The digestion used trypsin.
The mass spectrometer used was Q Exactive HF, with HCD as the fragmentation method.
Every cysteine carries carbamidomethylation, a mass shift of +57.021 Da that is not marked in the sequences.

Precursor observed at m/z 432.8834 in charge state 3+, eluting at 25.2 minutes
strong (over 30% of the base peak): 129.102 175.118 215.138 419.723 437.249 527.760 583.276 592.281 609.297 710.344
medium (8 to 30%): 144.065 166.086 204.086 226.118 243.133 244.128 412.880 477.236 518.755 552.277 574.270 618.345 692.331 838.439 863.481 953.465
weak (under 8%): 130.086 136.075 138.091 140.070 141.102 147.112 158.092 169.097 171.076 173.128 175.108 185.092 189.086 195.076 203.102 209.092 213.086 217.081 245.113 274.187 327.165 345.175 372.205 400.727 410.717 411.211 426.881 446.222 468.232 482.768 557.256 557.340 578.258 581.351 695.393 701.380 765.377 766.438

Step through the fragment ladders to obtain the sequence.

Since the precursor at m/z 432.8834 has charge 3+, its neutral mass is 1295.628 Da.

y ladder (C-terminus first), start = water + proton (19.018):
y1 175.118: +156.100 = R
y2 274.187: +99.069 = V
y3 437.249: +163.062 = Y
y4 552.277: +115.028 = D
y5 609.297: +57.020 = G
y6 710.344: +101.047 = T
y7 838.439: +128.095 = K
y8 953.465: +115.026 = D
From: last y ion; to: whole peptide (MH+); difference: 343.17 = a stretch that the mass alone does not identify

What the steps support is <gap 343.17>DKTGDYVR; they leave the rest open.

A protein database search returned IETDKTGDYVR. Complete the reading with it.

Gap 343.17 -> IET (343.174)
Calculated mass 1295.636 Da; observed 1295.628 Da.

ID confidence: confident
Explained peaks: 710.344 is y6, 527.760 is y9++, 592.281 is y10++, 583.276 is y10-H2O++, 215.138 is a2, 609.297 is y5, 437.249 is y3, 419.723 is y7++, 175.118 is y1, 243.133 is b2, 838.439 is y7, 477.236 is y8++, 518.755 is y9-H2O++, 244.128 is internal DK, 692.331 is y6-H2O, 953.465 is y8, 552.277 is y4, 274.187 is y2, 446.222 is internal TDKT, 345.175 is internal TDK, 327.165 is internal TDK-H2O, 468.232 is y8-H2O++, 410.717 is y7-H2O++, 189.086 is internal TD-CO, 136.075 is Y immonium, 217.081 is internal TD, 158.092 is y1-NH3, 426.881 is precursor-H2O+++, 411.211 is y7-NH3++